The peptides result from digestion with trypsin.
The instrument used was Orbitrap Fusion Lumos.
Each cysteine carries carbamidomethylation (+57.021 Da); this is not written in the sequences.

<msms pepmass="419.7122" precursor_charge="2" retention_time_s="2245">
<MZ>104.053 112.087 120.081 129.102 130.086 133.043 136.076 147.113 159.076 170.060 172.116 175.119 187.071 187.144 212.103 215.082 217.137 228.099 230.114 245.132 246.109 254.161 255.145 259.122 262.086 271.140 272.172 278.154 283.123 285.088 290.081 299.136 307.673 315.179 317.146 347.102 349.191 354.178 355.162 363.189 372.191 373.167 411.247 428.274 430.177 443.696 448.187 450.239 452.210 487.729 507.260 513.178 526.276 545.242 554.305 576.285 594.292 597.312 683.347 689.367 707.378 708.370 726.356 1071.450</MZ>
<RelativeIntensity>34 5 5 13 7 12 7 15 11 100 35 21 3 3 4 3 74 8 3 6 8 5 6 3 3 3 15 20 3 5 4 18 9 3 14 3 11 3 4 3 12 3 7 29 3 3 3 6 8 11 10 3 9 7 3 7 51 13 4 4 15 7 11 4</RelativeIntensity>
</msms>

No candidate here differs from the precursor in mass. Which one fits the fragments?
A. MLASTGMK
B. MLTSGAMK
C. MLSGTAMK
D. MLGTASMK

C = MLSGTAMK. Count the b and y ions that match: 5 for A, 6 for B, 8 for C and 5 for D.

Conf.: confident
Fragment matches:
mz,ion
217.137,a2
594.292,y6
104.053,imm(M)
278.154,y2
147.113,y1
707.378,y7
317.146,internal-SGTA
129.102,y1-H2O
349.191,y3
507.260,y5
228.099,internal-SGT-H2O
246.109,internal-SGT
130.086,y1-NH3
576.285,y6-H2O
245.132,b2
450.239,y4
689.367,y7-H2O
212.103,internal-GTA-H2O
230.114,internal-GTA